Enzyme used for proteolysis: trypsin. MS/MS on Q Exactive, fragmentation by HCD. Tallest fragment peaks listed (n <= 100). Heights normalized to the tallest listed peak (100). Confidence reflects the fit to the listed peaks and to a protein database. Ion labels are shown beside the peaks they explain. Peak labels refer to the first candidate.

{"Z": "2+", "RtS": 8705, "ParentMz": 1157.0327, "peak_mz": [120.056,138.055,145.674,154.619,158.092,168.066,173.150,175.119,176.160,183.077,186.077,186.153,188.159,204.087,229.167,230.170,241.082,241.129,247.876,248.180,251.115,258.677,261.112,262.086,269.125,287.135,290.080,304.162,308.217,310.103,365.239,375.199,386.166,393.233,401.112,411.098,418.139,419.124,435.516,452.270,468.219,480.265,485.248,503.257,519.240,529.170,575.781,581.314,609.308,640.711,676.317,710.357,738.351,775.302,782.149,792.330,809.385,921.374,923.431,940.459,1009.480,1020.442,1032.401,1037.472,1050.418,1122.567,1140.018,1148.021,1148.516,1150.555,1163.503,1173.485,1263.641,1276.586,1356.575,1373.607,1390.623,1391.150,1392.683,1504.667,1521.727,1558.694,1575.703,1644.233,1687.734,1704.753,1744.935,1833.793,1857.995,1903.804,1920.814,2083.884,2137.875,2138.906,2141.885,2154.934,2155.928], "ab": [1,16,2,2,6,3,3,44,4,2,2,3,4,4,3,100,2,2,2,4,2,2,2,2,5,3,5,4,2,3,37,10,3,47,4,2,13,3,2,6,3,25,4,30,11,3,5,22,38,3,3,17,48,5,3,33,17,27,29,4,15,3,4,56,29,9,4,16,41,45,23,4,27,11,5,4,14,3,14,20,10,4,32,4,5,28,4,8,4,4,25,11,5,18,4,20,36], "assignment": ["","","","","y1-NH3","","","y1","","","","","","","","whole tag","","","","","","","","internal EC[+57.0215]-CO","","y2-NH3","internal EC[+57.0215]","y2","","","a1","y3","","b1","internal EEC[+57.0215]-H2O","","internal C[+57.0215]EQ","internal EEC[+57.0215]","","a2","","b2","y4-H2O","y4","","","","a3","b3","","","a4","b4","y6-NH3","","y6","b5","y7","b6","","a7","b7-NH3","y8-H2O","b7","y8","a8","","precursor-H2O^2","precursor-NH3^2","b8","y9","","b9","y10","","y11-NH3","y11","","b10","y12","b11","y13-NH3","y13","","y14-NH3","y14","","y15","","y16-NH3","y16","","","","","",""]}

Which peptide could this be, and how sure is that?
[+229.1629]-YSEEANNLIEEC[+57.0215]EQAER [0.99]

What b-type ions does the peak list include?
b1, b2, b3, b4, b5, b6, b7, b8, b9, b10 and b11.

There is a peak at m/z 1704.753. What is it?
The m/z 1704.753 peak is y14, meaning the last 14 residues (EANNLIEECEQAER), charge 1+.

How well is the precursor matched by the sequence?
+3.4 ppm, based on a calculated m/z of 1157.0288.